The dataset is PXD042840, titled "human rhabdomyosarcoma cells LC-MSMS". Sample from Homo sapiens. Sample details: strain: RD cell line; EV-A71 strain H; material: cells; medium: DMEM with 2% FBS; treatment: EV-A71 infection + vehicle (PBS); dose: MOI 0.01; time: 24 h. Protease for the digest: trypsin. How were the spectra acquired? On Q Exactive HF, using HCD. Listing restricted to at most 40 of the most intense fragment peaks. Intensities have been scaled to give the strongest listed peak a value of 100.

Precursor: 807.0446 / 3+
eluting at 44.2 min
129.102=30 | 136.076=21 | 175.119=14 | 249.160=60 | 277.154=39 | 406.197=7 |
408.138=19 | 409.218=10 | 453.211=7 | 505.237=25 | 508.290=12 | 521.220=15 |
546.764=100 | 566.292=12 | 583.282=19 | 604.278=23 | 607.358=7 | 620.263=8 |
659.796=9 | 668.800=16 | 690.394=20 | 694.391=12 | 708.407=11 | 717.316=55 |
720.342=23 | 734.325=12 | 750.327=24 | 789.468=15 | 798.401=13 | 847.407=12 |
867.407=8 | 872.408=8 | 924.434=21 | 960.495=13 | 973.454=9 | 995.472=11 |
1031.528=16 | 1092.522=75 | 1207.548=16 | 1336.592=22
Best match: IC[+57.0215]ANHYITPMMELKPN[+0.9840]AGSDR
Reliability: 0.90
Also possible: nothing close
Elemental formula: C102H163N29O33S3
Mass error: -0.4 ppm
Explained intensity: 17%
Bonds covered: 6 of 20
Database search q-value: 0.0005
Species: Homo sapiens
Precursor neutral mass: 2418.112 Da
Order not fixed by the main ion series: I1-I7, P9-K14, A17-D20
Identified fragments:
129.102=30 = unknown | 136.076=21 = immonium Y | 175.119=14 = y1 | 249.160=60 = unknown | 277.154=39 = unknown | 406.197=7 = unknown |
408.138=19 = unknown | 409.218=10 = unknown | 453.211=7 = unknown | 505.237=25 = y5 | 508.290=12 = unknown | 521.220=15 = unknown |
546.764=100 = unknown | 566.292=12 = unknown | 583.282=19 = unknown | 604.278=23 = unknown | 607.358=7 = unknown | 620.263=8 = y6 |
659.796=9 = unknown | 668.800=16 = unknown | 690.394=20 = unknown | 694.391=12 = unknown | 708.407=11 = unknown | 717.316=55 = y7 |
720.342=23 = unknown | 734.325=12 = unknown | 750.327=24 = unknown | 789.468=15 = unknown | 798.401=13 = unknown | 847.407=12 = unknown |
867.407=8 = unknown | 872.408=8 = b7 | 924.434=21 = unknown | 960.495=13 = unknown | 973.454=9 = b8 | 995.472=11 = unknown |
1031.528=16 = unknown | 1092.522=75 = unknown | 1207.548=16 = unknown | 1336.592=22 = unknown